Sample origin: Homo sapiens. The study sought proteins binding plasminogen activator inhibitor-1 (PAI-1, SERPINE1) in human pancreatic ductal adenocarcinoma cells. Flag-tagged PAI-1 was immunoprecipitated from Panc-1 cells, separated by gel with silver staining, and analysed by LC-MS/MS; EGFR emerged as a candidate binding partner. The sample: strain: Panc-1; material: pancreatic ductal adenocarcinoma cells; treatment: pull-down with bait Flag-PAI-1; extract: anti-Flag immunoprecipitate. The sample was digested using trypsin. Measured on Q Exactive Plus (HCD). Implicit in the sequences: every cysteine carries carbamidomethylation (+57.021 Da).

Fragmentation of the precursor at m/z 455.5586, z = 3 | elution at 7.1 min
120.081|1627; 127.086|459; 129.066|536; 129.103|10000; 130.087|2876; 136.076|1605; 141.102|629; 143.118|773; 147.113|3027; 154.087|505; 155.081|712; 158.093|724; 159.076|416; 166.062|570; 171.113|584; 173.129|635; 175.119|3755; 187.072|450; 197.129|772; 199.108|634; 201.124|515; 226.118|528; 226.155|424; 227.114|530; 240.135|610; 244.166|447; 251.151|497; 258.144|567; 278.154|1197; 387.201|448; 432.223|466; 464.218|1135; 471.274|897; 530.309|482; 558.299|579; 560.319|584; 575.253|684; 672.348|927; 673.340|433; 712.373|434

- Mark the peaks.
  129.103 is y1-H2O, 130.087 is y1-NH3, 147.113 is y1, 227.114 is b2-NH3, 278.154 is y2, 387.201 is b7++, 464.218 is y4, 471.274 is b4, 530.309 is a5, 558.299 is b5, 575.253 is y5-NH3, 672.348 is b6

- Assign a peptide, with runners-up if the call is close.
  {"SRLNSNTQGEMK": 0.99}

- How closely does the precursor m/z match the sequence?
  +1.9 ppm, based on a calculated m/z of 455.5577.

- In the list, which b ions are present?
  b4, b5, b6 and b7.

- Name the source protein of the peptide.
  Urokinase-type plasminogen activator (PLAU, P00749), residues 242 to 253.